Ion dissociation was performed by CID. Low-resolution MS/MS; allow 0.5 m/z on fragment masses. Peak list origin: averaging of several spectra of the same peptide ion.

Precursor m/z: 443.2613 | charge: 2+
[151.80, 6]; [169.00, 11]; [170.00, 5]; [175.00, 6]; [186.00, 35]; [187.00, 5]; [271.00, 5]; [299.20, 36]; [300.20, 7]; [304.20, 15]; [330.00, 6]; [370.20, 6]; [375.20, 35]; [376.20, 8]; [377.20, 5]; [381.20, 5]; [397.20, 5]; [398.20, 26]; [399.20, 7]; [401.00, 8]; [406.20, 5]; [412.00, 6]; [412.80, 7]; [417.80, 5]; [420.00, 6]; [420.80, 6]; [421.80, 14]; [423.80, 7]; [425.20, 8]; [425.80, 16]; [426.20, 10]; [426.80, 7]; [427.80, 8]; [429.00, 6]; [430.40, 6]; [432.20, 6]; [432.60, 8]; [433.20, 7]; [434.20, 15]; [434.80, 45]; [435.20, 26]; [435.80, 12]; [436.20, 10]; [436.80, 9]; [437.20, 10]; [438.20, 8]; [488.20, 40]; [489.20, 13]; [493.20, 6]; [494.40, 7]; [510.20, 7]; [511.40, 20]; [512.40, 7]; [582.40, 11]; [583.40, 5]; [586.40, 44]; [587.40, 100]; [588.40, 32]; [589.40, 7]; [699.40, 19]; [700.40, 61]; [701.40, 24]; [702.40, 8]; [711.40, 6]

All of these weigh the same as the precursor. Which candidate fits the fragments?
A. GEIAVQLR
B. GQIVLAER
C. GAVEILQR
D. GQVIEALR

Which one? B, GQIVLAER. Count of matched b and y ions: 6 for A, 12 for B, 4 for C and 6 for D.

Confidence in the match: secure
Peaks accounted for: {"304.20": "y2", "375.20": "y3", "488.20": "y4", "587.40": "y5", "700.40": "y6", "186.00": "b2", "299.20": "b3", "398.20": "b4", "511.40": "b5", "582.40": "b6", "711.40": "b7", "169.00": "b2-NH3", "381.20": "b4-NH3", "494.40": "b5-NH3", "434.20": "prec-H2O^2", "376.20": "y3 13C", "399.20": "b4 13C", "489.20": "y4 13C", "512.40": "b5 13C", "583.40": "b6 13C", "588.40": "y5 13C", "701.40": "y6 13C"}